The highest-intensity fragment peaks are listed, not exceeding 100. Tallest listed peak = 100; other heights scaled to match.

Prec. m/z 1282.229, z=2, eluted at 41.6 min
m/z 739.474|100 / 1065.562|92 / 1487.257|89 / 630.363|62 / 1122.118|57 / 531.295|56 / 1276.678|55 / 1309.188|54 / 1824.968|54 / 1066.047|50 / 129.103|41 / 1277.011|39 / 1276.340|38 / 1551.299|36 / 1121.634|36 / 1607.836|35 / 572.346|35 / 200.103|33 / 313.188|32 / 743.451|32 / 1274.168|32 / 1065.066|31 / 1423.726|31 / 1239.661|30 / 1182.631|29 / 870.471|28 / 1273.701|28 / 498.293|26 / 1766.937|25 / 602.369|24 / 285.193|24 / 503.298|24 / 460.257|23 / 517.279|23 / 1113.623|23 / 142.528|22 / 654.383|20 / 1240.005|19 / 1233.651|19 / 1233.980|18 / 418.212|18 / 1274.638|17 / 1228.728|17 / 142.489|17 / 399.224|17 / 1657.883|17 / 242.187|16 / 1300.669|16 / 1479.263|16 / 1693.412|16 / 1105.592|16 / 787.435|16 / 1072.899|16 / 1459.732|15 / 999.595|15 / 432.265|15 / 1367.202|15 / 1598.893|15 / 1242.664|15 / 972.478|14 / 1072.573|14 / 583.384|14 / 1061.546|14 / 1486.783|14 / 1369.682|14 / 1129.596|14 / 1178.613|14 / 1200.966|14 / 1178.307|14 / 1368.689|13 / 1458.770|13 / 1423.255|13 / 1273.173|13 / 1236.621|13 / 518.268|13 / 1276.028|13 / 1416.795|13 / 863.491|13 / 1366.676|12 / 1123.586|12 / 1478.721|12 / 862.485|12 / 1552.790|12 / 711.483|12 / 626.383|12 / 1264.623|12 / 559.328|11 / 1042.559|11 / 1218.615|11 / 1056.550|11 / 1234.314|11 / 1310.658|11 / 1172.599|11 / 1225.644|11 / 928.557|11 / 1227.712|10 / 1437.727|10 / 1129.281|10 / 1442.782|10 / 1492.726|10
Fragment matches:
739.474	b7
1824.968	y18
129.103	y1-H2O
572.346	y5
1273.701	parent-NH3²⁺
242.187	b2
787.435	y8
1598.893	y16
1242.664	y12
583.384	b5
711.483	a7
1225.644	y12-NH3
1442.782	y14
Leading candidate: IKIEVGVPEGVSIDINLGSAPNTIK
How sure: 0.90
Runners-up: n/a
Explained intensity: 16%; Bonds covered: 8 of 24; Taxon: Methanococcus maripaludis; Residues the ladder does not order: I1-K2, I3-V5, G6-V7, P8-E9, G10-V11, S12-I13, D14-L17, G18-A20, P21-K25
Probably mixed in: GAAIFAVLKGALDAGMDIPHGDKIIADEERLNGTHVK (3+, m/z 1281.69): b3 200.103, b4 313.188, b5 460.257, b6 531.295, b7 630.363, b8 743.451, b11 999.595, y10 1182.631, b13 1227.712, y12 1368.689

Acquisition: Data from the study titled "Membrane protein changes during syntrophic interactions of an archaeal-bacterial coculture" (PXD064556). Organisms in this study: Nitratidesulfovibrio vulgaris str. Hildenborough and Methanococcus maripaludis S2. Experimental condition: treatment: monoculture; material: whole cells; medium: CCMA medium, anaerobic, 37 °C; time: stationary phase. The digest was prepared with trypsin. Run on Orbitrap Exploris 480, fragmented with HCD.